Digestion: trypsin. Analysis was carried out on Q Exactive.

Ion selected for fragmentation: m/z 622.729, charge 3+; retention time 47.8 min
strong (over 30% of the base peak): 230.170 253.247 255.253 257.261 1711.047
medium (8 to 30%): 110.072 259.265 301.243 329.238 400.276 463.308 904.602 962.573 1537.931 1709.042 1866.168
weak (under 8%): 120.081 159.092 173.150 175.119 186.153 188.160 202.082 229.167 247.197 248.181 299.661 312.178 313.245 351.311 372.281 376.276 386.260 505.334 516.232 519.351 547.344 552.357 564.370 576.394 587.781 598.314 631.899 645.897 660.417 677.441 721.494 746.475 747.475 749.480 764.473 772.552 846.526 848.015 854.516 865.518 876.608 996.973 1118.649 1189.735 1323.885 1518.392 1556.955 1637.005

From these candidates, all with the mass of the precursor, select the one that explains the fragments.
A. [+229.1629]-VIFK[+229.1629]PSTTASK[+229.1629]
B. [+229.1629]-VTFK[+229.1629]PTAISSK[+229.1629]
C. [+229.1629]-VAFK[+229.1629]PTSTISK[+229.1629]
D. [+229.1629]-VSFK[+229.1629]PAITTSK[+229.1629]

Choice C, [+229.1629]-VAFK[+229.1629]PTSTISK[+229.1629].

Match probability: 99%
Fragment matches:
| m/z | ion |
|---|---|
| 120.081 | F immonium |
| 230.170 | tag ion |
| 301.243 | a1 |
| 329.238 | b1 |
| 372.281 | a2 |
| 376.276 | y1 |
| 400.276 | b2 |
| 463.308 | y2 |
| 519.351 | a3 |
| 547.344 | b3 |
| 576.394 | y3 |
| 645.897 | b8++ |
| 660.417 | y8++ |
| 677.441 | y4 |
| 764.473 | y5 |
| 865.518 | y6 |
| 876.608 | a4 |
| 904.602 | b4 |
| 962.573 | y7 |
| 1189.735 | b7 |
| 1537.931 | y10 |
| 1866.168 | precursor |